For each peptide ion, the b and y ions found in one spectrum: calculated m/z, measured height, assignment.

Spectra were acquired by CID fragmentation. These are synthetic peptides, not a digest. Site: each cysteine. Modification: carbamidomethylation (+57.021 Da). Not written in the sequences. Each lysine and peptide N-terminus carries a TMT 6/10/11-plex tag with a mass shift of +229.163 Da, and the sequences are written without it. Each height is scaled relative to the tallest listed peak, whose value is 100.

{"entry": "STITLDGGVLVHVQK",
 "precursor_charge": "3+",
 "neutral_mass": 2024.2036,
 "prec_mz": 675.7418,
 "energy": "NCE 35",
 "data": [[252.671, 1.0, "y2++"], [302.205, 2.0, "y3++"], [317.202, 3.0, "b1"], [370.734, 45.0, "y4++"], [376.276, 26.0, "y1"], [418.250, 4.0, "b2"], [420.269, 11.0, "y5++"], [476.811, 15.0, "y6++"], [504.334, 100.0, "y2"], [526.345, 4.0, "y7++"], [531.334, 16.0, "b3"], [554.856, 6.0, "y8++"], [583.366, 62.0, "y9++"], [603.403, 93.0, "y3"], [632.382, 32.0, "b4"], [640.880, 19.0, "y10++"], [697.422, 7.0, "y11++"], [711.911, 96.0, "b12++"], [740.462, 82.0, "y4"], [745.466, 17.0, "b5"], [747.946, 14.0, "y12++"], [761.446, 56.0, "b13++"], [804.488, 4.0, "y13++"], [825.475, 17.0, "b14++"], [839.530, 30.0, "y5"], [855.012, 4.0, "y14++"], [860.493, 45.0, "b6"], [917.514, 11.0, "b7"], [952.614, 11.0, "y6"], [974.536, 28.0, "b8"], [1051.682, 2.0, "y7"], [1073.604, 31.0, "b9"], [1165.725, 1.0, "y9"], [1186.688, 20.0, "b10"], [1280.752, 1.0, "y10"], [1285.756, 31.0, "b11"]]}

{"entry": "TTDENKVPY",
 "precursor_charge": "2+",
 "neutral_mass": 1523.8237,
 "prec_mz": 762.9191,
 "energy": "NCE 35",
 "data": [[279.134, 3.0, "y2"], [331.218, 2.0, "b1"], [432.266, 1.0, "b2"], [547.292, 25.0, "b3"], [574.322, 58.0, "b6++"], [623.856, 100.0, "b7++"], [672.382, 7.0, "b8++"], [676.335, 5.0, "b4"], [735.460, 2.0, "y4"], [790.378, 2.0, "b5"], [849.503, 4.0, "y5"], [978.546, 17.0, "y6"], [1093.573, 2.0, "y7"], [1147.636, 3.0, "b6"], [1194.620, 3.0, "y8"], [1246.704, 7.0, "b7"]]}

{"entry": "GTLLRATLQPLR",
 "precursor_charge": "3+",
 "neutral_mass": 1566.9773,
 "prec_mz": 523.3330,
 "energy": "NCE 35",
 "data": [[175.119, 17.0, "y1"], [385.256, 34.0, "y3"], [388.239, 4.0, "b2"], [421.276, 2.0, "b6++"], [471.800, 7.0, "b7++"], [477.796, 2.0, "y8++"], [501.323, 18.0, "b3"], [513.314, 12.0, "y4"], [528.342, 8.0, "b8++"], [534.338, 1.0, "y9++"], [590.880, 2.0, "y10++"], [592.372, 100.0, "b9++"], [614.407, 10.0, "b4"], [626.398, 11.0, "y5"], [640.898, 17.0, "b10++"], [641.404, 22.0, "y11++"], [697.440, 77.0, "b11++"], [727.446, 9.0, "y6"], [798.483, 17.0, "y7"], [1183.736, 2.0, "b9"]]}

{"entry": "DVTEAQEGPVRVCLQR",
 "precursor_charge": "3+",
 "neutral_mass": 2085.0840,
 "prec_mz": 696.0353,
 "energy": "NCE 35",
 "data": [[303.178, 1.2, "y2"], [345.197, 15.1, "b1"], [416.262, 7.0, "y3"], [444.266, 9.3, "b2"], [514.295, 3.5, "y8++"], [542.806, 100.0, "y9++"], [545.313, 10.5, "b3"], [576.292, 9.3, "y4"], [607.327, 2.3, "y10++"], [671.356, 2.3, "y11++"], [674.356, 45.3, "b4"], [675.361, 32.6, "y5"], [706.875, 61.6, "y12++"], [745.393, 19.8, "b5"], [755.907, 3.5, "b12++"], [771.396, 5.8, "y13++"], [821.920, 19.8, "y14++"], [835.922, 17.4, "b13++"], [871.454, 40.7, "y15++"], [873.452, 20.9, "b6"], [892.464, 14.0, "b14++"], [930.530, 5.8, "y7"], [956.493, 48.8, "b15++"], [1002.494, 47.7, "b7"], [1059.516, 7.0, "b8"], [1084.604, 1.2, "y9"]]}

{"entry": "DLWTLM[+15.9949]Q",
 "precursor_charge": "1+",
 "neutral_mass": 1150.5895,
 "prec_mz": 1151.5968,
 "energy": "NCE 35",
 "data": [[345.197, 9.0, "b1"], [458.281, 20.0, "b2"], [644.361, 50.0, "b3"], [694.323, 2.0, "y5"], [745.408, 55.0, "b4"], [807.407, 2.0, "y6"], [858.492, 100.0, "b5"], [1005.528, 56.0, "b6"]]}

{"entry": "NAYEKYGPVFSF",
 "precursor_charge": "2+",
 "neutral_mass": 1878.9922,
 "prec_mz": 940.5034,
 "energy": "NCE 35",
 "data": [[344.213, 7.0, "b1"], [400.187, 2.0, "y3"], [415.250, 7.0, "b2"], [578.314, 8.0, "b3"], [596.308, 3.0, "y5"], [614.342, 16.0, "b6++"], [642.853, 33.0, "b7++"], [651.850, 2.0, "y9++"], [653.329, 4.0, "y6"], [691.379, 18.0, "b8++"], [707.356, 17.0, "b4"], [740.914, 100.0, "b9++"], [768.900, 1.0, "y11++"], [814.448, 71.0, "b10++"], [816.393, 3.0, "y7"], [857.964, 71.0, "b11++"], [1064.614, 16.0, "b5"], [1173.651, 15.0, "y8"], [1227.677, 19.0, "b6"], [1284.699, 16.0, "b7"], [1302.693, 6.0, "y9"], [1465.756, 7.0, "y10"], [1480.820, 3.0, "b9"], [1536.794, 5.0, "y11"]]}